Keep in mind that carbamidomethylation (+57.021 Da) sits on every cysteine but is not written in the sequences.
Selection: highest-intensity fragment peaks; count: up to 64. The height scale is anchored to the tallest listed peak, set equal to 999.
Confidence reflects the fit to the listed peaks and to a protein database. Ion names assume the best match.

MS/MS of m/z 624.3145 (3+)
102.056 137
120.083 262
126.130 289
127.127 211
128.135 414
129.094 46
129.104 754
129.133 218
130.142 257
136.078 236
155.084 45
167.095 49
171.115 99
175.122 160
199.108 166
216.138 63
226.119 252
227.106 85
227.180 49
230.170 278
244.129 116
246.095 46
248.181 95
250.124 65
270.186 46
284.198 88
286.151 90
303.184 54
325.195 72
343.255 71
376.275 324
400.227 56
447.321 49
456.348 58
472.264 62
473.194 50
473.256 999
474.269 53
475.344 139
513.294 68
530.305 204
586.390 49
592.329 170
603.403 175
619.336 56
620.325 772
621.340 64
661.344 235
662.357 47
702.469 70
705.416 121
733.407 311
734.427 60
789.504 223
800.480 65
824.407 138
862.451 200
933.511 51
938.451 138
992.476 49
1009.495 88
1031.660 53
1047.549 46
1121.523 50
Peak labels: y1 175.122, y4 530.305, y5 661.344, y6 824.407, y7 938.451, y8 1009.495, y2-NH3 286.151, y8-NH3 992.476, immonium E 102.056, immonium F 120.083, immonium Y 136.078
Candidate peptides:
1. TKAGDFLEANYMNLQR, 90%
Modified residues: none; Chemical formula: C81H127N23O26S; Cleavages seen: 6 of 15

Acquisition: Organism(s): Homo sapiens. Conditions of this sample: material: induced sputum supernatant. Fragmentation mode: HCD.